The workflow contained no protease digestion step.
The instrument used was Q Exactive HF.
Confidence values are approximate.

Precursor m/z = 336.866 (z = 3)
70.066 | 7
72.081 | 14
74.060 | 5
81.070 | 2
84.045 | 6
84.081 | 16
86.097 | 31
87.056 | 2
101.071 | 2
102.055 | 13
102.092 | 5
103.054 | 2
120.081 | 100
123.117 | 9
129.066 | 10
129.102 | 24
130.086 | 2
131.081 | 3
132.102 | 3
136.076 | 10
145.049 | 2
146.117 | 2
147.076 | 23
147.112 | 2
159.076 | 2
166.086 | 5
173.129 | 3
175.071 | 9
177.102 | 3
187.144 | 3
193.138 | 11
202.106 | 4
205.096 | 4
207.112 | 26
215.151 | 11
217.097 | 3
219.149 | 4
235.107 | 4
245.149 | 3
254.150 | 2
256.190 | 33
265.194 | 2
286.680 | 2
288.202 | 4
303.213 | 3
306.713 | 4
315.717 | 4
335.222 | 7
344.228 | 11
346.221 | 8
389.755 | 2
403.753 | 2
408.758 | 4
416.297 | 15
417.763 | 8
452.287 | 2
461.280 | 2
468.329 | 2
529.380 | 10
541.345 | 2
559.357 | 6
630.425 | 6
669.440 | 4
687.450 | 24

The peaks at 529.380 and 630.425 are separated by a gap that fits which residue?
Between the peaks lies a gap of 101.045, matching threonine (T), for which the residue mass is 101.048.

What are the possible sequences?
SSFGTILRK (very strong)

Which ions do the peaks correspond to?
147.112 (y1) | 74.060 (y1^2) | 303.213 (y2) | 416.297 (y3) | 529.380 (y4) | 265.194 (y4^2) | 630.425 (y5) | 315.717 (y5^2) | 687.450 (y6) | 344.228 (y6^2) | 417.763 (y7^2) | 461.280 (y8^2) | 175.071 (b2) | 129.102 (y1-H2O) | 130.086 (y1-NH3) | 306.713 (y5-H2O^2) | 669.440 (y6-H2O) | 335.222 (y6-H2O^2) | 408.758 (y7-H2O^2) | 147.076 (a2) | 131.081 (internal GT-CO) | 159.076 (internal GT) | 177.102 (internal FG-CO) | 205.096 (internal FG) | 207.112 (internal SF-CO) | 217.097 (internal SF-H2O) | 235.107 (internal SF) | 84.081 (K-NH3 immonium) | 86.097 (L/I immonium) | 120.081 (F immonium)

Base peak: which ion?
m/z 120.081, ion F immonium, the immonium ion of phenylalanine.

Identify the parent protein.
Breast cancer type 2 susceptibility protein (BRCA2, P51587), residues 661 to 669.